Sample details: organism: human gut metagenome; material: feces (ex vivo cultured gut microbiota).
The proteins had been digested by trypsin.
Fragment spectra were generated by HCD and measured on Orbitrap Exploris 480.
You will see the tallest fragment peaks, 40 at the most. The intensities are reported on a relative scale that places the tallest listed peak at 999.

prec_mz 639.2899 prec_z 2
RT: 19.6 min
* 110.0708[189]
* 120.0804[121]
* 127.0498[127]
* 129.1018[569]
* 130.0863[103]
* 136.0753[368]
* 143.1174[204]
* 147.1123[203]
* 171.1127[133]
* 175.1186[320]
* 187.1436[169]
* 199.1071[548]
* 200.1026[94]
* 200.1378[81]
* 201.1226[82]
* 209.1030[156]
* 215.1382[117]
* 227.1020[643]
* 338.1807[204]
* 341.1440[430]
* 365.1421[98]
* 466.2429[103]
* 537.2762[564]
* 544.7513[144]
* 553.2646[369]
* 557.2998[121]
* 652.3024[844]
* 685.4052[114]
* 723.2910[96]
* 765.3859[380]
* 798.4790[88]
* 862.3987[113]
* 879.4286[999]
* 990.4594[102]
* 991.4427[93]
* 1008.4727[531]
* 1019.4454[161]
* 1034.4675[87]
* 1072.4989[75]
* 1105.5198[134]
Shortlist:
* GDPENIDAQYR [high]
Modified residues: none
Elemental formula: C53H80N16O21
Error: -2.5 ppm
Intensity explained: 70%
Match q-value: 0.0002
Annotated peaks: {"879.4286": "y(7)", "652.3024": "y(5)", "227.1020": "int(PE)", "537.2762": "y(4)", "199.1071": "int(PE-28)", "1008.4727": "y(8)", "341.1440": "int(PEN)", "765.3859": "y(6)", "553.2646": "y(9)^2", "136.0753": "imm Y", "175.1186": "y(1)", "338.1807": "y(2)", "544.7513": "y(9)-17^2", "1105.5198": "y(9)", "862.3987": "y(7)-17", "466.2429": "y(3)", "990.4594": "y(8)-18", "723.2910": "b(7)-18", "200.1026": "int(AQ)", "991.4427": "y(8)-17"}